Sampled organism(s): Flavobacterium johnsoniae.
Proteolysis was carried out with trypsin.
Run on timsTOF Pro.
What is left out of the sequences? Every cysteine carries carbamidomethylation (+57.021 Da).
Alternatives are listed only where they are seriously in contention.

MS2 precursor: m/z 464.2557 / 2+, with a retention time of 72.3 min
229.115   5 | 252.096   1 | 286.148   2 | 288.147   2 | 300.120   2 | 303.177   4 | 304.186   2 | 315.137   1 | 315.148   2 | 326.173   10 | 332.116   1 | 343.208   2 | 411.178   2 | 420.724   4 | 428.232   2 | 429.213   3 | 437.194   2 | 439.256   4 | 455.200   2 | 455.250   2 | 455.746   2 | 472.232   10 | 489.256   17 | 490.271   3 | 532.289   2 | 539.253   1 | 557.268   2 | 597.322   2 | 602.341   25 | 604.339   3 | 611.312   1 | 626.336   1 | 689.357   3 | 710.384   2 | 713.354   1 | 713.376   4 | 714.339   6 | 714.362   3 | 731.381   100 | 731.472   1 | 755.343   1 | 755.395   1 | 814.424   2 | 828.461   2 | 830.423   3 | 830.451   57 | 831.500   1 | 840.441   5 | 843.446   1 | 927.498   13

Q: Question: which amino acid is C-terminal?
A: Arginine, R.

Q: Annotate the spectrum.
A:
303.18,y2 +QR
489.26,y3 +W
602.34,y4 +I
731.38,y5 +E
830.45,y6 +V
326.17,b3 +PVE
439.26,b4 +I
286.15,y2-NH3
472.23,y3-NH3
713.38,y5-H2O
714.36,y5-NH3
455.25,precursor-H2O²⁺
455.75,precursor-NH3²⁺
927.50,precursor
428.23,internal IWQ
429.21,internal EIW
557.27,internal EIWQ

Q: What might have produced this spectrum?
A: PVEIWQR (almost certain)

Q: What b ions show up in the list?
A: b3 and b4.

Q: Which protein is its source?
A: Peptidase M1 membrane alanine aminopeptidase domain-containing protein (SAMN05444388_104142, A0A1M5MDU4), residues 621 to 627; number of other genes with the same peptide: 1.